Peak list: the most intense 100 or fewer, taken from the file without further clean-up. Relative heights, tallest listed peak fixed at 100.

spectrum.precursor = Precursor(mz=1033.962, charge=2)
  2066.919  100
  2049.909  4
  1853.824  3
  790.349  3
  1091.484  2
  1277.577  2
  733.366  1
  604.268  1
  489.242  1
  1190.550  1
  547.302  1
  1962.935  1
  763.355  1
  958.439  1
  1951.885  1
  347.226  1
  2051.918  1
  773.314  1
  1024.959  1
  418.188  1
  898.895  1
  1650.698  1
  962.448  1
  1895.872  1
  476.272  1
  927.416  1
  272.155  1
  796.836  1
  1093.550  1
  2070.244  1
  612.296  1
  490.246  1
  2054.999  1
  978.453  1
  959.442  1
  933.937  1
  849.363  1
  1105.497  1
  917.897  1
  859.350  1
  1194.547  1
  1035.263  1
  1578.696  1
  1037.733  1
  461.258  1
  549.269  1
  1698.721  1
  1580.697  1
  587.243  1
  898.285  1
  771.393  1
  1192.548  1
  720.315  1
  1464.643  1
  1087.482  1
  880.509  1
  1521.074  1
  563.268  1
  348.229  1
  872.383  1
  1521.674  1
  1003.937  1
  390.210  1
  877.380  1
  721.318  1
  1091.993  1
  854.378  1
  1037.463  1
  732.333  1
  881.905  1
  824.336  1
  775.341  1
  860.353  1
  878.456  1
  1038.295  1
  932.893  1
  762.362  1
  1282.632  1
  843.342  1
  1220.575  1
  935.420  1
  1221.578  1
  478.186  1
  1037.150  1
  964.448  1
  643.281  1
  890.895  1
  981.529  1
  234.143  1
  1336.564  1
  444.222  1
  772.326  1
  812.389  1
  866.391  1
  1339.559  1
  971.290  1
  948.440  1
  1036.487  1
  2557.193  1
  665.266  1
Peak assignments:
2066.919,p
1853.824,y17
790.349,b7
1091.484,y10
1277.577,y12
733.366,y7
604.268,b6
489.242,b5
1190.550,y11
547.302,y5
958.439,b9-18
347.226,y3
773.314,b7-17
1024.959,p-18^2
898.895,y16^2
962.448,y9
476.272,y4
927.416,y17^2
490.246,b5+i
959.442,b9-18+i
1105.497,b10
1578.696,y14
587.243,b6-17
1087.482,b10-18
348.229,y3+i
877.380,b8
732.333,y13^2
234.143,y2
772.326,b7-18
Possible identities:
1. NVGFADWSVENDGEAEISK - 90%
Modified residues: none
Molecular formula: C89H131N23O34
Matched intensity: 83%
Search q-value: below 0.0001
Species: Periconia digitata
Measured neutral mass: 2065.909 Da
Order not shown by the fragments: N1-V2, F4-A5, N11-D12, G13-E14, S18-K19

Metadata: The analysed material came from Periconia digitata. Sample details: strain: Y3 (CNCM I-4278); material: mycelium. Proteolytic enzyme: trypsin. MS instrument: timsTOF Pro.